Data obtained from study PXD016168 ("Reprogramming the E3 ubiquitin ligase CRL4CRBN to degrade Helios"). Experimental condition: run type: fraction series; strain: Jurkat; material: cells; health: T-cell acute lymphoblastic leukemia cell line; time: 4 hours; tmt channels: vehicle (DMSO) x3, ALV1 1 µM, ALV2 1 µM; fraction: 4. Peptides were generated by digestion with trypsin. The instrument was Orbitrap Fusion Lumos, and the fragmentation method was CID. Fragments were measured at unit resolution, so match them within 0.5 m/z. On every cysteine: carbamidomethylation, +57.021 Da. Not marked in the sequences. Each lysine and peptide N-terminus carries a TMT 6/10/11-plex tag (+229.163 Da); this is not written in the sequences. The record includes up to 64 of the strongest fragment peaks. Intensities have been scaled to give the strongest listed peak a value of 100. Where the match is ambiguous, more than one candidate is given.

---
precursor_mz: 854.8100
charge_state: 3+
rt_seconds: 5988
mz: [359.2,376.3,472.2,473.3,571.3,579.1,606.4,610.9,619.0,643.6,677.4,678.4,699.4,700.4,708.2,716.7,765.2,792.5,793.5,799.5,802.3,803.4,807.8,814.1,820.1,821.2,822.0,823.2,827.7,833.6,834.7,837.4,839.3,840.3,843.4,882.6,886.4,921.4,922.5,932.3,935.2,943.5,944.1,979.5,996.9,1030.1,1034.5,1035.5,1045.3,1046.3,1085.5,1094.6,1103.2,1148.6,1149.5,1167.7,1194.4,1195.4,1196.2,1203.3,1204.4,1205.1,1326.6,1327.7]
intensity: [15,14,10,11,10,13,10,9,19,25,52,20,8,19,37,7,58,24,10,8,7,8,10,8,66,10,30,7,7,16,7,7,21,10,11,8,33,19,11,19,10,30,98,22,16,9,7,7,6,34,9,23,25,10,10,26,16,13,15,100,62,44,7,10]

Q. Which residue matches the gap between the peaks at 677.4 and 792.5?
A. Difference 115.1, in line with aspartate (D) (residue mass 115.0).

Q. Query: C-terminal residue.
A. Lysine [K].

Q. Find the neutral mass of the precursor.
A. 2561.408 Da = 3 × (m/z − 1.00728).

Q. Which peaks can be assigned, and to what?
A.
y(1)+	376.3
y(3)+	606.4
y(4)+	677.4
y(5)+	792.5
y(6)+	921.4
y(7)+	1034.5
y(8)+	1148.6
y(11)++	882.6
y(12)++	932.3
y(13)++	996.9
y(14)++	1046.3
b(1)+	359.2
b(2)+	472.2
b(3)+	571.3
b(4)+	700.4
b(5)+	799.5
b(6)++	579.1
b(7)++	643.6
b(8)++	708.2
b(9)++	765.2
b(11)++	886.4
b(12)++	943.5
b(13)++	979.5
y(4)+ 13C	678.4
y(5)+ 13C	793.5
y(6)+ 13C	922.5

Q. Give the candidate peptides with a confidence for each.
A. EIVEVKEENIEDATEK (secure, 99%)

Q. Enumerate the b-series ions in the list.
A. b1, b2, b3, b4, b5, b6, b7, b8, b9, b11, b12 and b13.

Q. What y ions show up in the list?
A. y1, y3, y4, y5, y6, y7, y8, y11, y12, y13 and y14.

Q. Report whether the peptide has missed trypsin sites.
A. The missed-cleavage count is 1, with no cut after K6.